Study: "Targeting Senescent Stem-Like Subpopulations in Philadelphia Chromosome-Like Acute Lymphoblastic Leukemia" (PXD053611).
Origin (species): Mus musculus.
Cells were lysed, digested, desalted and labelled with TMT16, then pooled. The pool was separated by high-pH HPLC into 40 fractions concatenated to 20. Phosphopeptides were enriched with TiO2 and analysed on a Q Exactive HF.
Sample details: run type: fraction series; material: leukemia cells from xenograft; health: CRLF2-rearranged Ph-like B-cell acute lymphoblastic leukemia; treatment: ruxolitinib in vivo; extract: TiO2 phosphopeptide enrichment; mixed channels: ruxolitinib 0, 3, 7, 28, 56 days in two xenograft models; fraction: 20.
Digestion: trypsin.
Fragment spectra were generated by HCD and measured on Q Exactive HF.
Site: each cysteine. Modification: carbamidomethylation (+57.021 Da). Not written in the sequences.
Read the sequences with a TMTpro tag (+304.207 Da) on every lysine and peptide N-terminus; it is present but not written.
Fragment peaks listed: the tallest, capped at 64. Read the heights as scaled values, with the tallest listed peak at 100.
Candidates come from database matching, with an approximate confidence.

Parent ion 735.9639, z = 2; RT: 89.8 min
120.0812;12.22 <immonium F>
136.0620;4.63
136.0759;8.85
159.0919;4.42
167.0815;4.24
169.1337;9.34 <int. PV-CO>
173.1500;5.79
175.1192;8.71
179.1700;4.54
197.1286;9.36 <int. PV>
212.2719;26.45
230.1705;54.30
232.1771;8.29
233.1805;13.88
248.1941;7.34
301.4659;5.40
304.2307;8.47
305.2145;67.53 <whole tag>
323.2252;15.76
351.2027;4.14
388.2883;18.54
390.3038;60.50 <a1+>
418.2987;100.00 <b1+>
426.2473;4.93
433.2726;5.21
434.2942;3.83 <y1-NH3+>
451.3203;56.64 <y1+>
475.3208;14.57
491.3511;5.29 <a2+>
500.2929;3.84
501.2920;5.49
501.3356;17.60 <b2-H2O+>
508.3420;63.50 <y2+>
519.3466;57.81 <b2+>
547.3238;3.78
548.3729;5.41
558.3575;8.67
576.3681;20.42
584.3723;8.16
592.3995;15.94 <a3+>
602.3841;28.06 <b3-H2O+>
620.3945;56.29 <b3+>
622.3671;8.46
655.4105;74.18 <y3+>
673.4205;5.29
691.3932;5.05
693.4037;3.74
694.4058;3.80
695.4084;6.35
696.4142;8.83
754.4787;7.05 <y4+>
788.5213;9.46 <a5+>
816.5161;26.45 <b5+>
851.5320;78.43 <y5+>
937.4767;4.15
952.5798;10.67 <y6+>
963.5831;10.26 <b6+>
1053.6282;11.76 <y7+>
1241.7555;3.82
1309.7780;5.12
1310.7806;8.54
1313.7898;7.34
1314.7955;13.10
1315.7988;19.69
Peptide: LTTPVFGK
Assignment confidence: very strong, 99%
Mods: only the fixed ones; Elemental formula: C57[13C]14H117N11[15N]4O17; Theoretical neutral mass: 1469.9103 Da; Cleavages seen: 7 of 7; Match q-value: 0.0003; From protein: Lanosterol 14-alpha demethylase (Cyp51a1, Q8K0C4); Residues: 134-141; Neutral mass: 1469.913 Da; Residues the ladder does not order: none